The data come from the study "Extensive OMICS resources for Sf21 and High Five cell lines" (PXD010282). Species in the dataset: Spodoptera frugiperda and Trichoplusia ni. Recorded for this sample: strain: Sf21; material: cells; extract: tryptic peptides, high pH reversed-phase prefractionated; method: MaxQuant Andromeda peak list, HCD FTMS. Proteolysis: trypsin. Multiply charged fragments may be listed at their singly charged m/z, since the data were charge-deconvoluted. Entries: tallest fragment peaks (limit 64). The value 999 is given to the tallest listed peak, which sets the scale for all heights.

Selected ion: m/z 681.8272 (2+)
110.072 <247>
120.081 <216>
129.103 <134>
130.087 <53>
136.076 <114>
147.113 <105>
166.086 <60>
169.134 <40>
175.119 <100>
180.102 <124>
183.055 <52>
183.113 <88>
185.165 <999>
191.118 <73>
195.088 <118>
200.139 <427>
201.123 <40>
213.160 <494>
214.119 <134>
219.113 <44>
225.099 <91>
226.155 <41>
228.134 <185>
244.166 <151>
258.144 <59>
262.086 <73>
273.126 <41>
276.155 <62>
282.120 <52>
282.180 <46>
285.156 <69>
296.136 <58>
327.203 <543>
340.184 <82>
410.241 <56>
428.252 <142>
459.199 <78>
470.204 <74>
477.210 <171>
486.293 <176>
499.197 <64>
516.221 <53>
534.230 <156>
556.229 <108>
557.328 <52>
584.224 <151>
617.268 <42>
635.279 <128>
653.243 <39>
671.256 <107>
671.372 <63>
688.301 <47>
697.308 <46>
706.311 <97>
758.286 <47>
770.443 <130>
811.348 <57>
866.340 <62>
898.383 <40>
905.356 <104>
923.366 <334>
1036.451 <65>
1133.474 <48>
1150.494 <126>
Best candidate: LVNLGC(cam)ATGHSSF
Probability: 99%
Modifications: carbamidomethylation on C6 | Chemical formula: C58H91N17O19S | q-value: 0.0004 | Termini: one end was not made by the enzyme | Order not fixed by the main ion series: L1-V2, H10-S12
Matched peaks: 185.165 (a2); 327.203 (b3); 213.160 (b2); 200.139 (int NL-CO); 923.366 (y9); 110.072 (Imm-H); 120.081 (Imm-F); 228.134 (int NL); 477.210 (y4); 534.230 (y5); 214.119 (int VN); 635.279 (y6); 1150.494 (y11); 195.088 (int GH); 905.356 (y9-H2O); 706.311 (y7); 225.099 (int HS); 459.199 (y4-H2O); 285.156 (int NLG); 1036.451 (y10); 866.340 (y8); 166.086 (y1); 296.136 (int TGH); 516.221 (y5-H2O); 282.120 (int GHS); 1133.474 (y11-NH3); 688.301 (y7-H2O); 617.268 (y6-H2O)